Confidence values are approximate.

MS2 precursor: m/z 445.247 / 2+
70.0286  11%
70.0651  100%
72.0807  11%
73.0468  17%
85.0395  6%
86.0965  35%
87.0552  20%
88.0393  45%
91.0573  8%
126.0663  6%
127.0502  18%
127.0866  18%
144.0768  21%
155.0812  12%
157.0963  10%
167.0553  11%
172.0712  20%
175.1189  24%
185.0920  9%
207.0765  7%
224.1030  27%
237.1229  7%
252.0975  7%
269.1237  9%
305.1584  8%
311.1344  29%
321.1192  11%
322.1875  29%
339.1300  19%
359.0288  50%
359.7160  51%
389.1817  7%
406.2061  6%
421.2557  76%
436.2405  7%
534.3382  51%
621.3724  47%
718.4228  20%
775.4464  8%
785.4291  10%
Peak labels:
70.0651  immonium P
72.0807  immonium V
86.0965  immonium L/I
87.0552  a1
127.0866  GP-CO internal
144.0768  a2
155.0812  GP internal
157.0963  PS-CO internal
172.0712  b2
175.1189  y1
185.0920  PS internal
252.0975  b3-NH3
269.1237  b3
305.1584  y2-NH3
322.1875  y2
339.1300  b4-NH3
359.7160  y6++
421.2557  y3
436.2405  precursor-H2O++
534.3382  y4
621.3724  y5
718.4228  y6
775.4464  y7
Proposed sequence: NGPSLVFR (confidence 99%)
Modified residues: none | Molecular formula: C40H64N12O11 | Theoretical neutral mass: 888.4818 Da | Intensity explained: 69% | Cleavages seen: 7 of 7

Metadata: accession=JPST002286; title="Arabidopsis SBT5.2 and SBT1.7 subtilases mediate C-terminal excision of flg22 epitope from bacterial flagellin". The study sought Arabidopsis apoplastic proteases that cleave bacterial flagellin at the C-terminus of the flg22 epitope. Proteins secreted into submerged culture medium were separated by native two-dimensional electrophoresis, active gel pieces were found with a fluorescence-quenching substrate and identified by in-gel digestion proteomics. Flagellin digests made with medium from wild-type and subtilase mutant plants were compared, and the leaf apoplast proteome was compared with the submerged culture medium proteome. The digesting enzyme was trypsin. Setup: Q Exactive, HCD.